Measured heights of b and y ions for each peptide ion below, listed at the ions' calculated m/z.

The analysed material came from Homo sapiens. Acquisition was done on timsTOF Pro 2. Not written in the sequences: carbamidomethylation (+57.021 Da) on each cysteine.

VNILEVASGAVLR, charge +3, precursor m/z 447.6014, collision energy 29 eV
288.203	82	y2+
327.203	39	b3+
387.271	32	y3+
440.287	53	b4+
458.309	100	y4+
515.330	60	y5+
569.329	51	b5+
602.362	72	y6+
668.398	21	b6+
673.399	45	y7+
772.468	53	y8+
901.510	44	y9+

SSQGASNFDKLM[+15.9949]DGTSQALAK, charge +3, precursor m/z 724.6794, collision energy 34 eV
303.130	50	b3+
360.151	33	b4+
402.271	42	y4+
431.188	66	b5+
518.221	45	b6+
519.250	100	y10++
568.273	77	b11++
575.792	68	y11++
617.362	30	y6+
639.840	69	y12++
697.353	60	y13++
718.409	75	y7+
727.814	77	b14++
770.887	70	y14++
775.431	33	y8+
779.332	66	b8+
821.854	43	b16++
827.909	77	y15++
871.425	47	y16++
890.458	56	y9+
906.943	37	y17++
935.454	95	y18++
999.483	36	y19++
1013.463	40	b20++
1037.493	51	y10+
1150.577	19	y11+

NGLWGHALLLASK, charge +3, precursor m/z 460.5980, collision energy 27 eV
305.182	61	y3+
418.266	80	y4+
531.350	83	y5+
548.319	100	y10++
633.372	87	y12++
715.471	31	y7+
909.552	26	y9+